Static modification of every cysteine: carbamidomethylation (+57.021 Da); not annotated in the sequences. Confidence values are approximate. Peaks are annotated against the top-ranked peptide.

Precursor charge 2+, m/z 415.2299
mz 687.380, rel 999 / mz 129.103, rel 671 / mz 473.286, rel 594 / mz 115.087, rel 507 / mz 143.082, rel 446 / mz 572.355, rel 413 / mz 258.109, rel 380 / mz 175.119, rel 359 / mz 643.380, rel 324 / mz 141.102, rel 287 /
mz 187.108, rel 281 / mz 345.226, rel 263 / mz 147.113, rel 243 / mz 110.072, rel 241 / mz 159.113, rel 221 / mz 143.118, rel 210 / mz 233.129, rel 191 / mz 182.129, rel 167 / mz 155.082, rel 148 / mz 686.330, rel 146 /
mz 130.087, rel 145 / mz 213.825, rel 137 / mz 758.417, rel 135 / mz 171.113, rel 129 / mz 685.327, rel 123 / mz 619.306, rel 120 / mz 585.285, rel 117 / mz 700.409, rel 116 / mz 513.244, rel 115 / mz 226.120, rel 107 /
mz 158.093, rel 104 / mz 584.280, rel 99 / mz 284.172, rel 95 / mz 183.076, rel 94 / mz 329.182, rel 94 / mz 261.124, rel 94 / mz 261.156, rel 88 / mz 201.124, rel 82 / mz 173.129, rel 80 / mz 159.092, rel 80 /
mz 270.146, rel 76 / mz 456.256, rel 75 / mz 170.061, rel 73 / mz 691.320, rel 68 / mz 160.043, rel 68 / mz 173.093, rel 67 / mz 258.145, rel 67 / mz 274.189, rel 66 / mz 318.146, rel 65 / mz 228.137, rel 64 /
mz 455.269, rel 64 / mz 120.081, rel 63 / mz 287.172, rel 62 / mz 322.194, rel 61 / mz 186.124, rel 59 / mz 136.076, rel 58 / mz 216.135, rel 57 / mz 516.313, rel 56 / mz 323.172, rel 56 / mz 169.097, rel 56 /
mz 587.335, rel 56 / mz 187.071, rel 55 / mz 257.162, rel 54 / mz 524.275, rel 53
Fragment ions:
  175.119 y1 +R
  274.189 y2 +V
  345.226 y3 +A
  473.286 y4 +Q
  572.355 y5 +V
  687.380 y6 +D
  758.417 y7 +A
  143.082 b2 +AA
  258.109 b3 +D
  158.093 y1-NH3
  257.162 y2-NH3
  456.256 y4-NH3
  115.087 a2
  143.118 AV-CO internal
  171.113 AV internal
  187.071 AD internal
  228.137 VQ internal
Peptide call: AADVQAVR
Match confidence: 99%
PTMs: none
Chemical formula: C34H60N12O12
Calculated mass: 828.4454 Da
Error: -0.1 ppm
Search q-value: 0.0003
Protein match: Pyruvate kinase PKM isoform X1 (pkma, A0AC58HSQ6)
Taxon: Danio rerio
Measured neutral mass: 828.445 Da

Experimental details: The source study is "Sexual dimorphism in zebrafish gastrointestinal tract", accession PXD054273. Taxon: Danio rerio. The sample: material: gastrointestinal tract. The protein sample was treated with trypsin for digestion. Instrument: Q Exactive HF (fragmentation by HCD).